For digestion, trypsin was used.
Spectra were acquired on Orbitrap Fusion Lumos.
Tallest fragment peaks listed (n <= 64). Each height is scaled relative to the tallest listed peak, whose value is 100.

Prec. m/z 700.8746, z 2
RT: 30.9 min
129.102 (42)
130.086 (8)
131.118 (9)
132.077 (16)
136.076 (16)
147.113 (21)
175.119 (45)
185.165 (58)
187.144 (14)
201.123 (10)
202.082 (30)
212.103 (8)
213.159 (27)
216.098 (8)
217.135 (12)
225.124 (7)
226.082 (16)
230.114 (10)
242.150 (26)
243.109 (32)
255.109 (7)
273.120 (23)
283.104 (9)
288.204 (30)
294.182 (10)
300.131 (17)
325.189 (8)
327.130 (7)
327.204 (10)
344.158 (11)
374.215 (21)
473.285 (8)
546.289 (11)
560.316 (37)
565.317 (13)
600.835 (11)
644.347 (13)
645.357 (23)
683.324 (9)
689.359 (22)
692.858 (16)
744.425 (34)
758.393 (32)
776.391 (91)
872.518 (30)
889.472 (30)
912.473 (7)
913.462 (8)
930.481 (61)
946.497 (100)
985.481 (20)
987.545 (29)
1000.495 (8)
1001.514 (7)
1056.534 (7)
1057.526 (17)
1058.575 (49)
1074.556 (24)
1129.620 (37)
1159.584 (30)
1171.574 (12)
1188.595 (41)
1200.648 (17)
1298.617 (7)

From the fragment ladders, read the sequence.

Neutral precursor mass: 1399.735 Da, from m/z 700.8746 at charge 2+.

y ladder, starting at 19.018 for water plus a proton, read from the C-terminus:
y1 175.119: +156.101 = R
y3 374.215: +199.096 = perhaps A + Q (order unknown)
y4 473.285: +99.070 = V
y5 560.316: +87.031 = S
y6 689.359: +129.043 = E
y7 776.391: +87.032 = S
y8 889.472: +113.081 = L/I
y9 946.497: +57.025 = G
y10 1074.556: +128.059 = Q
y11 1188.595: +114.039 = N
Step from the final y ion to the whole peptide (MH+): 212.15 = perhaps L/I + V (order unknown)

The b ladder begins at 1.007 (a proton) and is read from the N-terminus:
b2 213.159: +212.152 = perhaps L/I + V (order unknown)
b3 327.204: +114.045 = N

Partial sequence: <212.152>NQGLSESV<199.096>R. Read L as L or I.

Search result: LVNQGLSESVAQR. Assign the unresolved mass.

LV weighs 212.152, for the gap of 212.152.
AQ weighs 199.096, for the gap of 199.096.
Its calculated mass is 1399.742 Da, and the precursor gives 1399.735.

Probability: 0.99
Assignments:
ion	m/z
y1	175.119
a2	185.165
int(LS)	201.123
b2	213.159
int(NQ)	243.109
int(NQG)	300.131
b3	327.204
y3	374.215
y4	473.285
y5	560.316
y6	689.359
y7	776.391
y8	889.472
y9	946.497
y10-H2O	1056.534
y10-NH3	1057.526
y10	1074.556
y11-NH3	1171.574
y11	1188.595